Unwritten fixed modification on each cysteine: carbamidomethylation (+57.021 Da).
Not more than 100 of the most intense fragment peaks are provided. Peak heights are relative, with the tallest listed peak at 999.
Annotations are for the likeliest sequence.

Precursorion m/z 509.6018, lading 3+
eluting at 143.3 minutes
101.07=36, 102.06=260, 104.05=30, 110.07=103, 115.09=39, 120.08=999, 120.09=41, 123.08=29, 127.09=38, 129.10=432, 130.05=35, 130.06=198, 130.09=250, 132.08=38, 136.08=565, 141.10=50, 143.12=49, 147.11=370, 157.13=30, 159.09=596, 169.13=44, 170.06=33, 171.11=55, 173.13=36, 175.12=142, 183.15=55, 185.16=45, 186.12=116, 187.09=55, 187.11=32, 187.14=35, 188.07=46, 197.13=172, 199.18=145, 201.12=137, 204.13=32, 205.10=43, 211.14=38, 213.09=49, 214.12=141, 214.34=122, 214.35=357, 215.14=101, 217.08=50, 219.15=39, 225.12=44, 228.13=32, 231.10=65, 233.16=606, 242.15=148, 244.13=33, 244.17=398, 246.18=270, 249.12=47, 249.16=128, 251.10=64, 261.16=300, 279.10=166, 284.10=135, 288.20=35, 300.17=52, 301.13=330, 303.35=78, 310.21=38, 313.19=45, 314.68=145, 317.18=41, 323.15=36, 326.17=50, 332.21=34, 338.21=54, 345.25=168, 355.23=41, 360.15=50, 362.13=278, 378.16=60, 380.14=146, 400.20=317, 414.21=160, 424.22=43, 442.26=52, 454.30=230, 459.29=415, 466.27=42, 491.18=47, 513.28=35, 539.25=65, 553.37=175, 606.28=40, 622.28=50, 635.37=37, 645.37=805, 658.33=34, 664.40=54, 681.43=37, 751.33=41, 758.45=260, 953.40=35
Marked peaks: immonium E 102.06, immonium F 120.08, y1-H2O 129.10, y1-NH3 130.09, immonium Y 136.08, y1 147.11, immonium W 159.09, y3(2+) 173.13, int NV-CO 186.12, int TE-H2O 213.09, int NV 214.12, int DT 217.08, int TE 231.10, a2 233.16, y2 246.18, int YD-CO 251.10, b2 261.16, int YD 279.10, int IW 300.17, int WN 301.13, int NVV 313.19, y5-NH3(2+) 314.68, y3 345.25, int YDT-H2O 362.13, int YDT 380.14, int WNV 400.20, int IWN 414.21, b3 424.22, y4-NH3 442.26, y4 459.29, int IWNV 513.28, b4 539.25, b5-H2O 622.28, y5 645.37, b6-H2O 751.33, y6 758.45
Assignment: FIYDTEIWNVVK
Confidence: almost certain
Next best: none
Modifications: none; Chemical formula: C74H107N15O20; Theoretical neutral mass: 1525.7817 Da; Precursor mass error: +1.2 ppm; Matched intensity: 65%; Backbone bonds with an ion: 9 of 11

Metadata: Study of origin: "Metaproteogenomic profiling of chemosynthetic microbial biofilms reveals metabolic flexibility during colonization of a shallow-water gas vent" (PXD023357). Sample details: organism: microbial mat metagenome (Epsilon- and Gammaproteobacteria); material: filamentous microbial biofilm; setting: shallow-water marine gas vent, about 3 m depth; extract: total protein, Laemmli buffer and urea, in-gel trypsin digest; method: label-free nanoLC-MS/MS, C18, Q Exactive HF, data-dependent acquisition. Proteins were cut into peptides with trypsin.